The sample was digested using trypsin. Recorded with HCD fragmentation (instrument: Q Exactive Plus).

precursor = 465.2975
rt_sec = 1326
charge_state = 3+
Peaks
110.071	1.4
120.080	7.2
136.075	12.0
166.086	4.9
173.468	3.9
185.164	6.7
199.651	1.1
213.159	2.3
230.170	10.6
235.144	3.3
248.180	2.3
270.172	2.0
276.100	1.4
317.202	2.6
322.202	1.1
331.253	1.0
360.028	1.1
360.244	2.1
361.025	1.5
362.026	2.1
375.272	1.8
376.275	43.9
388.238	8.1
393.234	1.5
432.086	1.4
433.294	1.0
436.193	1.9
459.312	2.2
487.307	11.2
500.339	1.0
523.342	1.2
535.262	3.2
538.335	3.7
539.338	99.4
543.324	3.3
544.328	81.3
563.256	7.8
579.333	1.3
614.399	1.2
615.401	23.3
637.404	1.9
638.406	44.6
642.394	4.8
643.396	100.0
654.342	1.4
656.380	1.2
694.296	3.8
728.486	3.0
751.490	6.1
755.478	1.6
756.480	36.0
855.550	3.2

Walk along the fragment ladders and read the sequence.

Precursor (3+) at m/z 465.2975: neutral mass 1392.871 Da.

Take water plus a proton (19.018) as the start and read the y series from the C-terminus:
y1 376.275: +357.257 = K(+229.16)
y2 539.338: +163.063 = Y
y3 638.406: +99.068 = V
y4 751.490: +113.084 = L/I
Delta (MH+ - last y): 642.39 = a stretch of undetermined residues

b series, N-terminal end first, starting from the mass of a proton (1.007):
b1 317.202: +316.195 = S with the terminal +229.16
b2 388.238: +71.036 = A
b3 487.307: +99.069 = V
b4 544.328: +57.021 = G
b5 643.396: +99.068 = V
b6 756.480: +113.084 = L/I
b7 855.550: +99.070 = V
Step from the last b ion to MH+ less water: 520.32 = tentatively K(+229.16) + Y, order unknown

Spectrum assigned to [TMT6plex]-SAVGVIVYK[TMT6plex] (calc. 1392.875 Da). These steps cannot tell L from I.

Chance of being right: 0.99
Fragment assignments: {"136.075": "Y immonium", "185.164": "int(VI-CO)", "213.159": "int(VI)", "230.170": "cleaved tag", "270.172": "y2 2+", "317.202": "b1", "360.244": "a2", "376.275": "y1", "388.238": "b2", "459.312": "a3", "487.307": "b3", "539.338": "y2", "544.328": "b4", "615.401": "a5", "638.406": "y3", "643.396": "b5", "728.486": "a6", "751.490": "y4", "756.480": "b6", "855.550": "b7"}